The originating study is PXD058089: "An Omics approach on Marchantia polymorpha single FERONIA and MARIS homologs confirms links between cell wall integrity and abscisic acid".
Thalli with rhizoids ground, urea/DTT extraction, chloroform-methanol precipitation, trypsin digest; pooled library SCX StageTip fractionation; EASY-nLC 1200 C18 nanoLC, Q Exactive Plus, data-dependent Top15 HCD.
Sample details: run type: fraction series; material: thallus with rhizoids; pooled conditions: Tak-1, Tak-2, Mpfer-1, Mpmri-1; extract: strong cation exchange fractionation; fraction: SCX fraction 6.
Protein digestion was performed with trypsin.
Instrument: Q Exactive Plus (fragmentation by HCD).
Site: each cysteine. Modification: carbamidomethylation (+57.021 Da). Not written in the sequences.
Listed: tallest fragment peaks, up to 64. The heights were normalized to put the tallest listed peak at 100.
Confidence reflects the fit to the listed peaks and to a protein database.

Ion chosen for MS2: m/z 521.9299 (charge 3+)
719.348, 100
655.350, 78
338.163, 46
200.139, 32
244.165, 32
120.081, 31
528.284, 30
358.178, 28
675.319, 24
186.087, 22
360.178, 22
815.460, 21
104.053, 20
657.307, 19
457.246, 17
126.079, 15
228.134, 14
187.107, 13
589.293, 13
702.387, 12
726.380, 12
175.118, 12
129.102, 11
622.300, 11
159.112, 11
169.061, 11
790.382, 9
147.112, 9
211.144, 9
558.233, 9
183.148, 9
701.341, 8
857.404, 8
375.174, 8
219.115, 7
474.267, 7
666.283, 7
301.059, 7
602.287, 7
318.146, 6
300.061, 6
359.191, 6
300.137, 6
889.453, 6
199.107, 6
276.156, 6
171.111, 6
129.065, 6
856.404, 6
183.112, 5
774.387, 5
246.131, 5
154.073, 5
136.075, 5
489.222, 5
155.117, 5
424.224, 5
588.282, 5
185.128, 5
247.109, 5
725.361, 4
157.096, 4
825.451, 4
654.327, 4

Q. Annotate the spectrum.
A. 175.118 y1 +R, 622.300 y5, 719.348 y6 +P, 360.178 y6++, 790.382 y7 +A, 889.453 y8 +V, 187.107 b2 +VS, 318.146 b3 +M, 528.284 b5 +PI, 675.319 b6 +M[Oxidation], 774.387 b7 +V, 655.350 y6-CH4SO, 701.341 y6-H2O, 825.451 y8-CH4SO, 300.137 b3-H2O, 657.307 b6-H2O, 159.112 a2, 358.178 int. PIM[Oxidation], 457.246 int. PIM[Oxidation]V, 489.222 int. MPIM[Oxidation], 104.053 immonium M

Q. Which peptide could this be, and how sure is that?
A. VSMPIM[Oxidation]VAPTAM[Oxidation]QR (99%)